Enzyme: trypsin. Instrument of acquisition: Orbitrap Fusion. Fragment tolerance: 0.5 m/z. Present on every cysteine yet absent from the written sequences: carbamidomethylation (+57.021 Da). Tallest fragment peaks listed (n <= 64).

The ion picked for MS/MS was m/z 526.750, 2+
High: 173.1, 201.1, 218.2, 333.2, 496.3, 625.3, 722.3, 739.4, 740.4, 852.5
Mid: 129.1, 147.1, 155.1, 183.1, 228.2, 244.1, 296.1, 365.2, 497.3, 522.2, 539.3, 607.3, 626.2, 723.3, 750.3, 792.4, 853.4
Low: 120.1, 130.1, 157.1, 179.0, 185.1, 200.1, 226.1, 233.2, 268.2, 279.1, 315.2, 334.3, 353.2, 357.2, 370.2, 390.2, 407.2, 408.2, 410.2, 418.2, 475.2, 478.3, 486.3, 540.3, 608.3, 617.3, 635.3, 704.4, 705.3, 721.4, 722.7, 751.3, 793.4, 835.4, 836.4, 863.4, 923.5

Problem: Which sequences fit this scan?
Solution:
1. EALNEYDAK: near certain

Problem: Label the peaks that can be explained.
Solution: 129.1 y1-H2O, 147.1 y1, 173.1 a2, 183.1 b2-H2O, 200.1 y2-H2O, 201.1 b2, 218.2 y2, 296.1 b3-H2O, 315.2 y3-H2O, 333.2 y3, 370.2 y6(2+), 410.2 b4-H2O, 478.3 y4-H2O, 496.3 y4, 497.3 y4 13C, 539.3 b5-H2O, 607.3 y5-H2O, 625.3 y5, 626.2 y5 13C, 721.4 y6-H2O, 722.3 y6-NH3, 739.4 y6, 740.4 y6 13C, 835.4 b7 or y7-NH3, 852.5 y7, 853.4 y7 13C, 923.5 y8

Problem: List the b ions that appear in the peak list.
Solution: b2.